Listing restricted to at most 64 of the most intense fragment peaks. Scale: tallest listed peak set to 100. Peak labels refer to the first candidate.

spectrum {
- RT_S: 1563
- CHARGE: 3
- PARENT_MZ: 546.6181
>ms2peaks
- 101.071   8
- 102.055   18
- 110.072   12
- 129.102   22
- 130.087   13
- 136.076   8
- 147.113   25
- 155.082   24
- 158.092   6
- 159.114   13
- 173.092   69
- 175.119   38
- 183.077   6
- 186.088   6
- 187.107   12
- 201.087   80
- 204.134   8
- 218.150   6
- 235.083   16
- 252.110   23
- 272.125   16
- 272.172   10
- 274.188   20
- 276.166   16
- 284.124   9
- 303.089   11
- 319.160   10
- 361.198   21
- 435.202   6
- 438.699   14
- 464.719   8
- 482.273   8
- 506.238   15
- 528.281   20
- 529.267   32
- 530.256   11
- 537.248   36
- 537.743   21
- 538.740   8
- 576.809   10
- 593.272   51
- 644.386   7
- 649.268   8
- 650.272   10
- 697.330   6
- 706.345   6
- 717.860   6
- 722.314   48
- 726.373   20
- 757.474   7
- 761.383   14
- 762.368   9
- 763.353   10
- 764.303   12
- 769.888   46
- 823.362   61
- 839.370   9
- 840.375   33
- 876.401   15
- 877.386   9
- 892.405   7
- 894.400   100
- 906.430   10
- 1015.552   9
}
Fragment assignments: 101.071 [immonium Q]; 102.055 [immonium E]; 110.072 [immonium H]; 129.102 [y1-H2O]; 130.087 [y1-NH3]; 147.113 [y1]; 159.114 [a2]; 187.107 [b2]; 576.809 [y9++]; 644.386 [y5]; 717.860 [y12-NH3++]; 726.373 [y12++]; 757.474 [y6]; 761.383 [y13-NH3++]; 769.888 [y13++]; 1015.552 [y8]
ID: VSGNQHEELQNVRK, probability 99%
PTMs: none
Elemental formula: C67H112N24O24
Monoisotopic mass: 1636.8281 Da
Error: +2.6 ppm
Backbone bonds with an ion: 7 of 13
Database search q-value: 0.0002
Protein match: Atlastin-1 (ATL1, Q8WXF7)
Position in protein: 242-255
Species: Homo sapiens

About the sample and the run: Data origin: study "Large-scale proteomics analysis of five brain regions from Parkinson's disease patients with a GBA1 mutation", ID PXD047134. The sample was obtained from Homo sapiens. Digest: trypsin. Run on Q Exactive HF, fragmented with HCD.